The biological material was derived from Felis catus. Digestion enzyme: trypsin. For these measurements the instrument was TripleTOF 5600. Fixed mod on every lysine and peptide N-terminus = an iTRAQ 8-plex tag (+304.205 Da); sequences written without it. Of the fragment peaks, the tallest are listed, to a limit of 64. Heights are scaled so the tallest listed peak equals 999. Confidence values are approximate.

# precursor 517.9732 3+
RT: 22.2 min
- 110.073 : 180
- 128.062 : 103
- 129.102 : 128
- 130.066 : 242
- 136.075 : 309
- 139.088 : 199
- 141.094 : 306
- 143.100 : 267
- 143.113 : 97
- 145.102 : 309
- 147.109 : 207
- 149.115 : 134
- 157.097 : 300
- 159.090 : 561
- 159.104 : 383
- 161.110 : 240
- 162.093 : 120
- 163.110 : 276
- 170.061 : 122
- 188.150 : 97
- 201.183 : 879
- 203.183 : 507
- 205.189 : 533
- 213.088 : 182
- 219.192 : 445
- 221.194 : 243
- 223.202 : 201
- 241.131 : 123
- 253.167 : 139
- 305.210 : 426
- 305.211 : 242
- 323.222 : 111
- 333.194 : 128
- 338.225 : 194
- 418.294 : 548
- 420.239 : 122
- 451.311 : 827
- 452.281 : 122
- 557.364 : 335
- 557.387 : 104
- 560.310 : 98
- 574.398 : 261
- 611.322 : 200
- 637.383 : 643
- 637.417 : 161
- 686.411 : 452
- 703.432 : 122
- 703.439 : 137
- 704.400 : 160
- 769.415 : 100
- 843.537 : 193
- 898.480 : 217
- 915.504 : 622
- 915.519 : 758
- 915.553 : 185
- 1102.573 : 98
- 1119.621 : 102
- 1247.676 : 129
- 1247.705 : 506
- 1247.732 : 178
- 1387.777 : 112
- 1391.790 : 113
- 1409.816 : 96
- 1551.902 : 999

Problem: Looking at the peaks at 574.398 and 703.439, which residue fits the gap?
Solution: Taking the difference yields 129.041, in agreement with glutamate (E), residue mass 129.043.

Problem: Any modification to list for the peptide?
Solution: No, none.

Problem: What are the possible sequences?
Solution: LREPDWK - 0.98

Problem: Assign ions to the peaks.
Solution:
| m/z | ion |
|---|---|
| 159.090 | W immonium |
| 305.211 | tag ion |
| 418.294 | b1 |
| 451.311 | y1 |
| 557.364 | b2-NH3 |
| 574.398 | b2 |
| 686.411 | b3-NH3 |
| 703.439 | b3 |
| 898.480 | b5-NH3 |
| 915.519 | b5 |
| 1551.902 | parent |

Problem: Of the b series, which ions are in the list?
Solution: b1, b2, b3 and b5.

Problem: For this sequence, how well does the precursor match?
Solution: m/z (calc) = 517.9750; error = -3.4 ppm.

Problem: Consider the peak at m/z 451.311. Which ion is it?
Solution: For m/z 451.311, the assignment is y1: the last residue (K), charge 1+.